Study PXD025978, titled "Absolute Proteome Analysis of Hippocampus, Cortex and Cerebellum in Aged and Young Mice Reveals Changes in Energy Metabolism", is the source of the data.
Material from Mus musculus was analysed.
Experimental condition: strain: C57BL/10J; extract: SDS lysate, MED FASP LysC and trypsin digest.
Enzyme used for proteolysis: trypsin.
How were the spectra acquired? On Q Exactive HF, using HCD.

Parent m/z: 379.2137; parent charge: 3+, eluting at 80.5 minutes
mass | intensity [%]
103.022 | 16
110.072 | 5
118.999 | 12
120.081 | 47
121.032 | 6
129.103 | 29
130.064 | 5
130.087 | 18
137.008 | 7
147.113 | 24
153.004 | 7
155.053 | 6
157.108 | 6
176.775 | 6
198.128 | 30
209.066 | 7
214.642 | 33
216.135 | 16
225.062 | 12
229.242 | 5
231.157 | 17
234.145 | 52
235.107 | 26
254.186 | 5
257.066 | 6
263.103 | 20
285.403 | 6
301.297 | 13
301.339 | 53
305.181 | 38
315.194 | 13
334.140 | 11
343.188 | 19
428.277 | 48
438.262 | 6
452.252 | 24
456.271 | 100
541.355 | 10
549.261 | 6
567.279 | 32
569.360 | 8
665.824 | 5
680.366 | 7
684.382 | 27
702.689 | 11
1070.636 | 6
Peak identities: y1 +K (147.113), y2 +S (234.145), y3 +A (305.181), y4 +F (452.252), y5 +D (567.279), y6 +L (680.366), b2 +RW (343.188), b3 +L (456.271), b4 +L (569.360), b5 +D (684.382), y1-H2O (129.103), y1-NH3 (130.087), y2-H2O (216.135), y5-H2O (549.261), b3-H2O (438.262), a2 (315.194), a3 (428.277), int DF-CO (235.107), int DF (263.103), int DFA (334.140), imm. F (120.081)
Putative peptide: RWLLDFASK (near certain, 99%)
Chemical formula: C54H82N14O13
Monoisotopic mass: 1134.6186 Da
Bonds covered: 7 of 8
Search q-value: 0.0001
Source protein: Long-chain-fatty-acid--CoA ligase 1 (Acsl1, P41216)
Residues: 388-396
Precursor neutral mass: 1134.619 Da